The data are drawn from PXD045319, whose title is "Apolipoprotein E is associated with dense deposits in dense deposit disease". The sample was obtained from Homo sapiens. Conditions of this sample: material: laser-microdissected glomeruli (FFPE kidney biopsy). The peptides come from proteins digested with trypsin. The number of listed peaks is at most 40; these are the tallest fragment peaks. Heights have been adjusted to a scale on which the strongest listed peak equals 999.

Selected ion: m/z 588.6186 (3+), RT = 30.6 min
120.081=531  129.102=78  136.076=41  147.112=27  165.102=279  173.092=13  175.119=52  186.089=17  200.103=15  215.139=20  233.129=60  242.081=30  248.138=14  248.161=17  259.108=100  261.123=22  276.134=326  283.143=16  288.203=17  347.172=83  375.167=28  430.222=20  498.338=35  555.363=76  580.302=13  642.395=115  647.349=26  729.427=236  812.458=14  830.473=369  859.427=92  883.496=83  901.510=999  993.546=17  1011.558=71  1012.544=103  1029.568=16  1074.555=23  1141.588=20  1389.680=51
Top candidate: PYNPSMSKPDGWGVTK
Probability: 90%
Precursor error: -0.5 ppm
Protein's organism: Homo sapiens
Neutral mass: 1762.834 Da
Order not shown by the fragments: P1-Y2, P4-M6, S7-K8, P9-D10, G11-V14
Interpreted peaks: 129.102 is y1-H2O | 136.076 is immonium Y | 147.112 is y1 | 233.129 is a2 | 248.161 is y2 | 261.123 is b2 | 347.172 is a3 | 375.167 is b3 | 430.222 is y8 2+ | 647.349 is y6 | 859.427 is y8 | 1074.555 is y10 | 1389.680 is y13